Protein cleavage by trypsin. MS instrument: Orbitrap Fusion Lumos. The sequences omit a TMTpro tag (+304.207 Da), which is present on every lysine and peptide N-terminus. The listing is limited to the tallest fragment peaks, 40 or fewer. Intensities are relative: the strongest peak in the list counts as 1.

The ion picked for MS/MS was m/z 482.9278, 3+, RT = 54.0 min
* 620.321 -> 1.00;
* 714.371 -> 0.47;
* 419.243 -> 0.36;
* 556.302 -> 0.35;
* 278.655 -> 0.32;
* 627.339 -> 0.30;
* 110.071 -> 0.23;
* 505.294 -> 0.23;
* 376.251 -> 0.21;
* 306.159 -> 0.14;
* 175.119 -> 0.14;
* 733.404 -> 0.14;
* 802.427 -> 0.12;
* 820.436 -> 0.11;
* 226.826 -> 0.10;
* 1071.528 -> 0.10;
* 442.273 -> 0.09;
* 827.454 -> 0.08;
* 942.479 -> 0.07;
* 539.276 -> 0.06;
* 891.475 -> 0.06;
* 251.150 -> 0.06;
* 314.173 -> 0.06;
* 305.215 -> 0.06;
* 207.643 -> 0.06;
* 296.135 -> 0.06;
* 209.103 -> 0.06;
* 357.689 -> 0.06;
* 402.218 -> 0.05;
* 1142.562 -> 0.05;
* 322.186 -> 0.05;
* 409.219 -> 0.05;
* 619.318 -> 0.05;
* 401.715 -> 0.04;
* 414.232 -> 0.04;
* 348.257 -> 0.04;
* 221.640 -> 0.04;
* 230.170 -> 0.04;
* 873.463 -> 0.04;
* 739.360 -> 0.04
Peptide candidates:
- AEDLSAHLMR (confidence 0.99)
Modifications: only the fixed ones
Molecular formula: C55[13C]7H104N16[15N]2O19S
Error: -0.4 ppm
Share of listed intensity explained: 91%
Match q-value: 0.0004
Peak labels: imm H (110.071), y1 (175.119), int AH (209.103), int HL (251.150), y4(2+) (278.655), int SAH (296.135), cleaved tag (305.215), y2 (306.159), y5(2+) (314.173), int AHL (322.186), a1 (348.257), y6(2+) (357.689), b1 (376.251), y3-NH3 (402.218), int LSAH (409.219), y7(2+) (414.232), y3 (419.243), b2 (505.294), y4-NH3 (539.276), y4 (556.302), b3 (620.321), y5 (627.339), y6 (714.371), b4 (733.404), b5-H2O (802.427), b5 (820.436), y7 (827.454), b6-H2O (873.463), b6 (891.475), y8 (942.479), y9 (1071.528)